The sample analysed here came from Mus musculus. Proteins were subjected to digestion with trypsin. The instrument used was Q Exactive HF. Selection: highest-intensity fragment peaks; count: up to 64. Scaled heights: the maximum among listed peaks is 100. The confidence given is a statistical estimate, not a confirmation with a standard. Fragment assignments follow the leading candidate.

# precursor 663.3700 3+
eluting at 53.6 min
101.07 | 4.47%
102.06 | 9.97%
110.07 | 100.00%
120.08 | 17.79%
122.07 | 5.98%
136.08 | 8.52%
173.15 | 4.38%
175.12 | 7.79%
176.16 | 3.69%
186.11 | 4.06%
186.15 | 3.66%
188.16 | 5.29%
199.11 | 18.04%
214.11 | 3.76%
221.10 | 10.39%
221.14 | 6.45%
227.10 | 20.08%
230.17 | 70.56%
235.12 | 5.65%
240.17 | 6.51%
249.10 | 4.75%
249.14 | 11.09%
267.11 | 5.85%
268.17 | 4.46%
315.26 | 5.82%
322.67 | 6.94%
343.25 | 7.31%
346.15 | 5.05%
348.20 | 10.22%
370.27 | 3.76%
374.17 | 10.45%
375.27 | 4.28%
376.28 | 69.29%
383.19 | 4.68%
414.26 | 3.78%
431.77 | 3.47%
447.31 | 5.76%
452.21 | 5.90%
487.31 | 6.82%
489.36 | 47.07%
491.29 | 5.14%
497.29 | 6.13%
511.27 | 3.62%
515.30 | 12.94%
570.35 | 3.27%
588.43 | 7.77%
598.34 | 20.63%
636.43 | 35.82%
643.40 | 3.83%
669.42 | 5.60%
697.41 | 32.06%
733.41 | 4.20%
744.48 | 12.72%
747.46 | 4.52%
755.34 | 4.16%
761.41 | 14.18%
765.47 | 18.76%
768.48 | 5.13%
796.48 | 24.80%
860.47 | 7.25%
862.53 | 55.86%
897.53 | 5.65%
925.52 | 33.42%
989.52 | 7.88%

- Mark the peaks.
  y1 376.28, y2 489.36, y3 636.43, y4 765.47, y5 862.53, y5^2 431.77, b2 414.26, b3 515.30, b5 761.41, b6 860.47, b7 989.52, y4-18 747.46, y6-18^2 491.29, b3-18 497.29, b4-64 598.34, b5-64 697.41, b6-64 796.48, b7-64 925.52, a3 487.31, a5 733.41, internal-PE-28 199.11, internal-PE 227.10, internal-HP 235.12, internal-EH-18 249.10, internal-EH 267.11, internal-PEF 374.17, imm. E 102.06, imm. H 110.07, imm. F 120.08, whole tag 230.17

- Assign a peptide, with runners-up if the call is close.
  (+229.16)-PSTM(+15.99)VVEHPEFLK(+229.16)
Match probability: 0.99

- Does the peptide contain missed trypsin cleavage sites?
  The peptide contains none.